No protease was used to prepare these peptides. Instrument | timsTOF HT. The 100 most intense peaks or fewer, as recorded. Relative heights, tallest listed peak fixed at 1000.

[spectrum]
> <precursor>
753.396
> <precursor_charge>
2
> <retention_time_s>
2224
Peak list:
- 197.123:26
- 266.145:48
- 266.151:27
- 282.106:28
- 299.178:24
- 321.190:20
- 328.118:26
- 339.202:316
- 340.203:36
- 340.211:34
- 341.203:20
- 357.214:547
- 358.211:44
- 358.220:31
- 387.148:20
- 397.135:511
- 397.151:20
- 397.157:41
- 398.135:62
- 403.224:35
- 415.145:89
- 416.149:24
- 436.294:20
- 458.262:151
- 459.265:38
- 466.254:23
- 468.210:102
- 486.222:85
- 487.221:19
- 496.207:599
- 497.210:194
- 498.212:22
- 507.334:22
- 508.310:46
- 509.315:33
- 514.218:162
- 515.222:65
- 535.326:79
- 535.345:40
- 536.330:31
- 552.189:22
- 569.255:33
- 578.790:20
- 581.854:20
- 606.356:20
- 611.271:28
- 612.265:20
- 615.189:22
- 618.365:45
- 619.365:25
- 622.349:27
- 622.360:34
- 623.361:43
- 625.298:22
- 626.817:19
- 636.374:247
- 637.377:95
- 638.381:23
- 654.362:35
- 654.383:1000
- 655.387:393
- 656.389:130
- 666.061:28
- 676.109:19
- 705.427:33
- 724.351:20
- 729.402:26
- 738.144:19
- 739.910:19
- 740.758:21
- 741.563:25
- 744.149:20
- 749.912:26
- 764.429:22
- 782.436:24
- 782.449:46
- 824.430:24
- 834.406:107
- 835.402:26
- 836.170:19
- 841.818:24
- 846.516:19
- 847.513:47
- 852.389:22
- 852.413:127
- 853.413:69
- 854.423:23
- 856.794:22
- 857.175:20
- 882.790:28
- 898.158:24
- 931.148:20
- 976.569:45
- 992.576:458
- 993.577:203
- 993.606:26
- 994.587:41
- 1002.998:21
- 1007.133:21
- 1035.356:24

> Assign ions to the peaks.
m/z 654.383: y_6
m/z 496.207: b_5-H2O
m/z 357.214: y_3
m/z 397.135: b_4-H2O
m/z 992.576: y_9
m/z 655.387: y_6 iso1
m/z 339.202: y_3-H2O
m/z 636.374: y_6-H2O
m/z 993.577: y_9 iso1
m/z 497.210: b_5-H2O iso1
m/z 514.218: b_5
m/z 458.262: y_4
m/z 656.389: y_6 iso2
m/z 852.413: b_8
m/z 834.406: b_8-H2O
m/z 637.377: y_6-H2O iso1
m/z 415.145: b_4
m/z 486.222: a_5
m/z 535.326: internal PLQPV
m/z 853.413: b_8 iso1
m/z 515.222: b_5 iso1
m/z 398.135: b_4-H2O iso1
m/z 508.310: internal PVTPL
m/z 994.587: y_9 iso2
m/z 459.265: y_4 iso1
m/z 340.203: y_3-H2O iso1
m/z 622.360: internal PSVPLQ
m/z 536.330: internal PLQPV iso1
m/z 358.220: y_3 iso1
m/z 611.271: b_6
m/z 328.118: b_3
m/z 835.402: b_8-H2O iso1
m/z 416.149: b_4 iso1
m/z 782.436: y_7
m/z 854.423: b_8 iso2
m/z 638.381: y_6-H2O iso2
m/z 498.212: b_5-H2O iso2
m/z 764.429: y_7-H2O
m/z 724.351: b_7
m/z 487.221: a_5 iso1

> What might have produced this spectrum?
DDPSVPLQPVTPLQ (near certain)

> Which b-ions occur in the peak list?
b3, b4, b5, b6, b7 and b8.

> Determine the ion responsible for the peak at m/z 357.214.
Peak at m/z 357.214, assigned y_3: the last 3 residues (PLQ), charge 1+.